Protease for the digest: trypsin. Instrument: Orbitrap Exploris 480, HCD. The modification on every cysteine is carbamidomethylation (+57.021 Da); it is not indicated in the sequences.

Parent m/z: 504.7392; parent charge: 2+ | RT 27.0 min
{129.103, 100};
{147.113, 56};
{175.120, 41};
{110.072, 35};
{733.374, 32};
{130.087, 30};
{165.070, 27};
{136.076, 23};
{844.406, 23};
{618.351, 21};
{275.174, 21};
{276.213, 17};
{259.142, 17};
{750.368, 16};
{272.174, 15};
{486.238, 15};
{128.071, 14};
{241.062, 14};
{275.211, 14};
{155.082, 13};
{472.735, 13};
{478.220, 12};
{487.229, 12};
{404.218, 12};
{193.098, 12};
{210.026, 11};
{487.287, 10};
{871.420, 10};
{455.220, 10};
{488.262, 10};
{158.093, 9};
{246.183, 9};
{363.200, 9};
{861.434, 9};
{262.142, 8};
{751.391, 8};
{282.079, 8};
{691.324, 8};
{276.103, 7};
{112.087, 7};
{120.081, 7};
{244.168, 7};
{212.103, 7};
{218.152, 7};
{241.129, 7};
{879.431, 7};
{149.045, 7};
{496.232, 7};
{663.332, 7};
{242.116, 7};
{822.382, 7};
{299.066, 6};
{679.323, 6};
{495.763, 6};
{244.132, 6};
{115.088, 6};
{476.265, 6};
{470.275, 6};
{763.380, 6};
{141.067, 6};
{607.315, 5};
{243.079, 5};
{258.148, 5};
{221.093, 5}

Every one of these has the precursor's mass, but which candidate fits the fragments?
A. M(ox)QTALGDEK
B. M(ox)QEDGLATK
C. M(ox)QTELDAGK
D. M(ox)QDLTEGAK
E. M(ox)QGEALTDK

M(ox)QDLTEGAK, listed as D.

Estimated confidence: confident
Peak annotations: 147.113 [y1], 218.152 [y2], 275.174 [y3], 404.218 [y4], 618.351 [y6], 733.374 [y7], 861.434 [y8], 276.103 [b2], 129.103 [y1-H2O], 130.087 [y1-NH3], 258.148 [y3-NH3], 244.132 [y5-H2O++], 844.406 [y8-NH3], 212.103 [b2-CH4SO], 496.232 [precursor-NH3++]